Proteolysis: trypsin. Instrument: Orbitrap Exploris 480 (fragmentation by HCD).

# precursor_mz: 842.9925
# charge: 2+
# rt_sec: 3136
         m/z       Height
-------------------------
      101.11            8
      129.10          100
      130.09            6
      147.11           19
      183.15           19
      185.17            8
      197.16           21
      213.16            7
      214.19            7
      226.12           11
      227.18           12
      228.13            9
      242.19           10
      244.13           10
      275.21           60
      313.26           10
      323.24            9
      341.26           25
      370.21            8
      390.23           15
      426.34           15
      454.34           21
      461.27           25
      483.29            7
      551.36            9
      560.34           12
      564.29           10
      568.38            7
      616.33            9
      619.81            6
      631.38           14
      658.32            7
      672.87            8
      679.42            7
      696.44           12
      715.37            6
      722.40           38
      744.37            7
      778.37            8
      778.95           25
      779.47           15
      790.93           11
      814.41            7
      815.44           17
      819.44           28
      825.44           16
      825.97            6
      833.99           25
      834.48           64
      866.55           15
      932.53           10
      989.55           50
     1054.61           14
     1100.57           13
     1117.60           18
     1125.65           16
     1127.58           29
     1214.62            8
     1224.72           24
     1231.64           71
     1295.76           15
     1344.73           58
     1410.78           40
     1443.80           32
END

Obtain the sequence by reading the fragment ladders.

A neutral mass of 1683.970 Da follows from the precursor at m/z 842.9925 with charge 2+.

Beginning at water plus a proton (19.018), read the y ions from the C-terminus:
y1 147.11: +128.09 = K
y2 275.21: +128.10 = K
y3 390.23: +115.02 = D
y4 461.27: +71.04 = A
y5 560.34: +99.07 = V
y6 631.38: +71.04 = A
y8 819.44: +188.06 = maybe G + M, or S + T; order not shown
y9 932.53: +113.09 = L/I
y10 989.55: +57.02 = G
y11 1117.60: +128.05 = Q
y12 1231.64: +114.04 = N
y13 1344.73: +113.09 = L/I
y14 1443.80: +99.07 = V
From the last y ion up to MH+: 241.18 = maybe K + L/I; order not shown

b fragments, read from the N-terminus, starting with one proton (1.007):
b2 242.19: +241.18 = maybe K + L/I; order not shown
b3 341.26: +99.07 = V
b4 454.34: +113.08 = L/I
b5 568.38: +114.04 = N
b6 696.44: +128.06 = Q
b8 866.55: +170.11 = maybe A + V, or G + L/I; order not shown
b10 1054.61: +188.06 = maybe G + M, or S + T; order not shown
b11 1125.65: +71.04 = A
b12 1224.72: +99.07 = V
b13 1295.76: +71.04 = A
b14 1410.78: +115.02 = D
The whole peptide (MH+ - H2O) lies 256.19 above the last b ion, matching tentatively K + K

That gives [241.18 Da]VLNQGL[188.06 Da]AVADKK; these steps do not settle the rest. L stands for leucine or isoleucine, which have the same mass.

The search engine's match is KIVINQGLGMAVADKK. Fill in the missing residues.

241.18: KI, 241.179 by calculation
188.06: GM, 188.062 by calculation
Calculated mass 1683.971 Da; observed 1683.970 Da.

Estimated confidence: 99%
Peaks accounted for: 101.11: a1, 129.10: y1-H2O, 130.09: y1-NH3, 147.11: y1, 185.17: int. IV-CO, 213.16: int. IV, 214.19: a2, 228.13: int. IN, 242.19: b2, 244.13: int. DK, 275.21: y2, 313.26: a3, 323.24: b3-H2O, 341.26: b3, 390.23: y3, 426.34: a4, 454.34: b4, 461.27: y4, 551.36: b5-NH3, 560.34: y5, 568.38: b5, 616.33: y12++, 631.38: y6, 672.87: y13++, 679.42: b6-NH3, 696.44: b6, 722.40: y14++, 778.95: y15++, 819.44: y8, 833.99: prec-H2O++, 834.48: prec-NH3++, 866.55: b8, 932.53: y9, 989.55: y10, 1054.61: b10, 1100.57: y11-NH3, 1117.60: y11, 1125.65: b11, 1214.62: y12-NH3, 1224.72: b12, 1231.64: y12, 1295.76: b13, 1344.73: y13, 1410.78: b14, 1443.80: y14